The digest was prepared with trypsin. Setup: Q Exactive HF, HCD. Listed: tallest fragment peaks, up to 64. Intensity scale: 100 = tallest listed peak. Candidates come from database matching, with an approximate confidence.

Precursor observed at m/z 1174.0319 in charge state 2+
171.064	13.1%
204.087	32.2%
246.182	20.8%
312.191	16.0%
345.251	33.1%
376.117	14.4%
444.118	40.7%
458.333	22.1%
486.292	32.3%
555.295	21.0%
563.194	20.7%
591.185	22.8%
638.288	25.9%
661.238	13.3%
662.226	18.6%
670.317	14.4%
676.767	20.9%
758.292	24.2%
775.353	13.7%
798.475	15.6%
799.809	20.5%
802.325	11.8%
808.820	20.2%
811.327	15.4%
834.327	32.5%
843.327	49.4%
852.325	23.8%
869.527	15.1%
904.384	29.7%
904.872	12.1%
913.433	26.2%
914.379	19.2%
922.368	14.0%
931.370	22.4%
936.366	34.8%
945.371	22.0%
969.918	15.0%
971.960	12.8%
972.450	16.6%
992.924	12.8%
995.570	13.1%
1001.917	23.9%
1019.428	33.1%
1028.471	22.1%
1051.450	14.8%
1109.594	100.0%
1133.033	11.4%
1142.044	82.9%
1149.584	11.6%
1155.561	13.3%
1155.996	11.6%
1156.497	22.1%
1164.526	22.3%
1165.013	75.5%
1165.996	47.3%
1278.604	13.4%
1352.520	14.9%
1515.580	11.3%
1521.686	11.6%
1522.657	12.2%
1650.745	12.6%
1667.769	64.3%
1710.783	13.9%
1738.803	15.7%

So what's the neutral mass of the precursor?
That works out to 2346.049 Da: (m/z − 1.00728) × 2.

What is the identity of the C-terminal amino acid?
Lysine, symbol K.

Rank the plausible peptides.
GVAASHDHEDM(ox)ADYTSWIVVK
Confidence: 99%

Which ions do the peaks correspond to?
y2 = 246.182; y3 = 345.251; y4 = 458.333; y8 = 995.570; b7 = 638.288; b8 = 775.353; b9 = 904.384; b10 = 1019.428; b13 = 1352.520; b13++ = 676.767; b14 = 1515.580; b14++ = 758.292; b15++ = 808.820; b16++ = 852.325; b17++ = 945.371; b18++ = 1001.917; b19++ = 1051.450; y16-H2O++ = 972.450; b15-H2O++ = 799.809; b16-H2O++ = 843.327; b17-H2O++ = 936.366; b18-H2O++ = 992.924; precursor-CH4SO++ = 1142.044; precursor-H2O++ = 1165.013

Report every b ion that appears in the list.
b7, b8, b9, b10, b13, b14, b15, b16, b17, b18 and b19.